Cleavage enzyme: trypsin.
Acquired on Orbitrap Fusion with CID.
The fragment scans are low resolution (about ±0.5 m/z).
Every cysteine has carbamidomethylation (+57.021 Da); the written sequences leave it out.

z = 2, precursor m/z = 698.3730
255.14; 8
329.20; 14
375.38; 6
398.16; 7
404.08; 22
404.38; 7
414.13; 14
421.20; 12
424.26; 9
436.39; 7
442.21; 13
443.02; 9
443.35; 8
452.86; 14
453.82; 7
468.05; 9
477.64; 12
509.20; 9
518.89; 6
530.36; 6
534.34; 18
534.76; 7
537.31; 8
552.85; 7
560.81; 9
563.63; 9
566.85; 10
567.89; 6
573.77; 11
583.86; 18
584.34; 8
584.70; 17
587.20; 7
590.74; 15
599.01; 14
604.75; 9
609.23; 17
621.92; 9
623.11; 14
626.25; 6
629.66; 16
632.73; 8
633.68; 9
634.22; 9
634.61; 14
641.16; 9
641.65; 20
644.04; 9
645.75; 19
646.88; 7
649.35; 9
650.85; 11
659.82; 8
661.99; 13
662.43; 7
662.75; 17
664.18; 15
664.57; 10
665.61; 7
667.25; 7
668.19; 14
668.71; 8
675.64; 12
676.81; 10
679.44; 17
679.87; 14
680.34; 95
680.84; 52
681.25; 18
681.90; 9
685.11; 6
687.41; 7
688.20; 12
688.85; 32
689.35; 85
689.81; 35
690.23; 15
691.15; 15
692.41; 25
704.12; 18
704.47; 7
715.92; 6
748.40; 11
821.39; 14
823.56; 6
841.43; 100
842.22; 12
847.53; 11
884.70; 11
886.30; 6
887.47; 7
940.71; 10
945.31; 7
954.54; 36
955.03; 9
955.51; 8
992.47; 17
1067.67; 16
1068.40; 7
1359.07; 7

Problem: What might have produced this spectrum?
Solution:
- GSAILIHGQDQTR - 99%

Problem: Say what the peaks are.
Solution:
| m/z | ion |
|---|---|
| 329.20 | b4 |
| 404.08 | y3 |
| 421.20 | y7^2 |
| 424.26 | b5-18 |
| 442.21 | b5 |
| 534.34 | y9^2 |
| 537.31 | b6-18 |
| 626.25 | y11^2 |
| 687.41 | y6-17 |
| 689.35 | precursor-18^2 |
| 692.41 | b7 |
| 704.47 | y6 |
| 823.56 | y7-18 |
| 841.43 | y7 |
| 954.54 | y8 |
| 992.47 | b10 |
| 1067.67 | y9 |